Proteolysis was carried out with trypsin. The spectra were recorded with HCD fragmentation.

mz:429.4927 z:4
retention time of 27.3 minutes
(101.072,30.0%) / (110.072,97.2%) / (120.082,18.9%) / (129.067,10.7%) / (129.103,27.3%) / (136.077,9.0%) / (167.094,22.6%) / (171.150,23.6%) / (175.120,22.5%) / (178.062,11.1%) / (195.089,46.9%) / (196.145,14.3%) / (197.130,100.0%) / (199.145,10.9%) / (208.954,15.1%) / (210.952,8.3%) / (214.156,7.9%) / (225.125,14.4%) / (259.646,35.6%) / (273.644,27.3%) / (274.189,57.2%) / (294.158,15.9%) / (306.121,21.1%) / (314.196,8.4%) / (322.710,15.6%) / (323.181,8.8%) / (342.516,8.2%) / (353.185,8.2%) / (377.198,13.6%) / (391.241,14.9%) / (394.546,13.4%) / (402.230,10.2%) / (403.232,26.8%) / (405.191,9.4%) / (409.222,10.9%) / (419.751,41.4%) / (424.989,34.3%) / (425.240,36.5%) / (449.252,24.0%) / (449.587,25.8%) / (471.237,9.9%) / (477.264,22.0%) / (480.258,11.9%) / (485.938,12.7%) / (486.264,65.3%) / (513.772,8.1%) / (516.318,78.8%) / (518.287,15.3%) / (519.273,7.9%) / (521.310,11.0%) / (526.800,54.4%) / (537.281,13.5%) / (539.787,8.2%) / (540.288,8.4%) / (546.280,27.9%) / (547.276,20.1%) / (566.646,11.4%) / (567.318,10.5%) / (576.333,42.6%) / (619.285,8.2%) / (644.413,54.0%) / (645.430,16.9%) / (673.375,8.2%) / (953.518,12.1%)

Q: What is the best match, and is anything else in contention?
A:
1. QLQGHVVDGHKLEVR, 99%

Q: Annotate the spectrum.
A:
101.07,a1
110.07,immonium H
167.09,GH-28 internal
171.15,VV-28 internal
175.12,y1
195.09,GH internal
199.15,VV internal
214.16,a2
225.13,b2-17
273.64,b5-18(2+)
274.19,y2
294.16,GHV internal
314.20,y5-17(2+)
322.71,y5(2+)
323.18,b6-18(2+)
353.19,b3-17
391.24,y6(2+)
403.23,y3
409.22,b4-18
419.75,y7(2+)
424.99,precursor-18(4+)
425.24,precursor-17(4+)
449.25,y12(3+)
449.59,y12(3+) M+1
477.26,y8(2+)
516.32,y4
518.29,y9-17(2+)
526.80,y9(2+)
546.28,b5-18
576.33,y10(2+)
644.41,y5
673.38,y12(2+)
953.52,y8

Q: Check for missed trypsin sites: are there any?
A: Yes, 1; the enzyme did not cut after K11.